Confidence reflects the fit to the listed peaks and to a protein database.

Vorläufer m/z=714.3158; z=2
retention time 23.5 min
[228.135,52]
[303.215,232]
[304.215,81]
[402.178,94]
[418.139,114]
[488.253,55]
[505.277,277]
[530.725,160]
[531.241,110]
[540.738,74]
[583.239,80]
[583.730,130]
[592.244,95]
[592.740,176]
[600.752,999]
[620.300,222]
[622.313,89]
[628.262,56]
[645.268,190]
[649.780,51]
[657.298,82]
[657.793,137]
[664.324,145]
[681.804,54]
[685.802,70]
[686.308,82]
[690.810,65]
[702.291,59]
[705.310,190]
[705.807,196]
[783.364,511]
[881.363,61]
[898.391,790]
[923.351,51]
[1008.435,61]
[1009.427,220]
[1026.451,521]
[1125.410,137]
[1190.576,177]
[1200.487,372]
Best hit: GGIC[+71.0371]QDYDSDKR (firm)
Formula: C57H90N18O23S
Precursor error: +1.6 ppm
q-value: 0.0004
From protein: Copine-6 (CPNE6, O95741)
Organism: Homo sapiens
Fragment annotation: b3+ = 228.14, y2+ = 303.22, b4+ = 402.18, internal-C[+71.0371]QD = 418.14, y4-NH3+ = 488.25, y4+ = 505.28, y9-NH3++ = 592.24, y9++ = 600.75, y5+ = 620.30, b6+ = 645.27, y10++ = 657.30, y11++ = 685.80, y11++ M+1 = 686.31, parent-H2O++ = 705.31, parent-NH3++ = 705.81, y6+ = 783.36, y7-NH3+ = 881.36, y7+ = 898.39, b8+ = 923.35, y8-H2O+ = 1008.44, y8-NH3+ = 1009.43, y8+ = 1026.45, b10+ = 1125.41, y9+ = 1200.49

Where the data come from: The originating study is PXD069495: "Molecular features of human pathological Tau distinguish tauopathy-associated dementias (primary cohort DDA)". Organism of origin: Homo sapiens. Experimental condition: material: cerebral cortex; clinical group: chronic traumatic encephalopathy; extract: sarkosyl-insoluble fraction. The protein sample was treated with trypsin for digestion. Data acquired on timsTOF Pro.